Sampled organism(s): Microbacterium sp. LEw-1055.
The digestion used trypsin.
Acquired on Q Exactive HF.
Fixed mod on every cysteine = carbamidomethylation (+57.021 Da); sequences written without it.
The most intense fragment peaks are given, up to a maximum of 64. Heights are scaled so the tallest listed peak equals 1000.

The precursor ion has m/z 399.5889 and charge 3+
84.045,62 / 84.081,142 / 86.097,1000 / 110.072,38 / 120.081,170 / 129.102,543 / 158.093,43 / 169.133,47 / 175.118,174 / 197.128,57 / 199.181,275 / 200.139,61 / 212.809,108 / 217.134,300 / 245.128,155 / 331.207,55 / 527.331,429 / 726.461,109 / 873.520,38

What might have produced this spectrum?
LLPFAKPVVGR
Assignment confidence: almost certain

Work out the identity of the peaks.
Imm-K-NH3 (84.081) | Imm-L/I (86.097) | Imm-F (120.081) | y1-NH3 (158.093) | internal-PV-CO (169.133) | y1 (175.118) | internal-PV (197.128) | a2 (199.181) | internal-AK (200.139) | internal-PF-CO (217.134) | internal-PF (245.128) | y3 (331.207) | y5 (527.331) | y7 (726.461) | y8 (873.520)

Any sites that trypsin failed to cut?
No missed sites.

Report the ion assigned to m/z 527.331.
The m/z 527.331 peak is y5, meaning the last 5 residues (PVVGR), charge 1+.

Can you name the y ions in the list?
y1, y3, y5, y7 and y8.

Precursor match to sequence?
Theory gives m/z 399.5886; the error is then +0.6 ppm.